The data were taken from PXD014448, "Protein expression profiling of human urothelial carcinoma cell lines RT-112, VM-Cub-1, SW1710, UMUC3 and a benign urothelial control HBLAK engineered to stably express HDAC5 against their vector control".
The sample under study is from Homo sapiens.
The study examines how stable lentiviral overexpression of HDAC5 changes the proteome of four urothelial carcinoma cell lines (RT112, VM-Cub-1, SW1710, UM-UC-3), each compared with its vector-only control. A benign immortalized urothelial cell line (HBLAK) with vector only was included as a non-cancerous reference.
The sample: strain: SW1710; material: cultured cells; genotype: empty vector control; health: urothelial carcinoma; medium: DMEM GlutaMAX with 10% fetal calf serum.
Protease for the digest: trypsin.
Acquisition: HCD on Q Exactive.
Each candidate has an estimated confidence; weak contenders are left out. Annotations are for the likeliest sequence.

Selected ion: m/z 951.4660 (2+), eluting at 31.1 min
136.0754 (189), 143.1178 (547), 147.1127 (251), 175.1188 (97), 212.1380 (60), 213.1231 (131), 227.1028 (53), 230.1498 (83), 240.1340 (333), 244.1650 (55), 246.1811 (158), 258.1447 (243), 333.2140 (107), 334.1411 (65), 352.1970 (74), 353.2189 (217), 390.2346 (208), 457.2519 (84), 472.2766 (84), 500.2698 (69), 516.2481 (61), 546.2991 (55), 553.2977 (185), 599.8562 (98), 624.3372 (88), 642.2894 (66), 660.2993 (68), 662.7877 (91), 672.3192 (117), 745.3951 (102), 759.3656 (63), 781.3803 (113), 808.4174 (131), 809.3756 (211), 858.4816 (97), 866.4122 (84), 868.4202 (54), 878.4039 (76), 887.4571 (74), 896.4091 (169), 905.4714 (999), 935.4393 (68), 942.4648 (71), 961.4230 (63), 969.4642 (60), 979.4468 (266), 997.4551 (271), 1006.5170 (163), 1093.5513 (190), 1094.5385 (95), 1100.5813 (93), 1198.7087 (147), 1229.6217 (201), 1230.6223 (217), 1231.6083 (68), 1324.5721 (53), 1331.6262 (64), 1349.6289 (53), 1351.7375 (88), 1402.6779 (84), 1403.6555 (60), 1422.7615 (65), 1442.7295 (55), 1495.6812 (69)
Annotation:
147.1127	y1+
246.1811	y2+
333.2140	y3+
390.2346	y4+
553.2977	y5+
624.3372	y6+
808.4174	y8+
905.4714	y9+
1006.5170	y10+
1093.5513	y11+
1230.6223	y12+
1402.6779	y14+
866.4122	y17++
258.1447	b2+
500.2698	b4+
672.3192	b6+
809.3756	b7+
896.4091	b8+
997.4551	b9+
1349.6289	b13+
878.4039	b17++
887.4571	y9-H2O+
240.1340	b2-H2O+
353.2189	b3-H2O+
979.4468	b9-H2O+
1331.6262	b13-H2O+
143.1178	a1+
230.1498	a2+
472.2766	a4+
781.3803	a7+
868.4202	a8+
969.4642	a9+
942.4648	precursor-H2O++
516.2481	internal-PPSAY
136.0754	Y immonium
Leading candidate: [Carbamidomethyl]-LSLEGDHSTPPSAYGSVK (confidence 85%)
Calculated mass: 1900.9167 Da | Precursor error: +0.4 ppm | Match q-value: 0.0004 | Measured neutral mass: 1900.917 Da | Order not shown by the fragments: L3-E4, G5-D6, P11-S12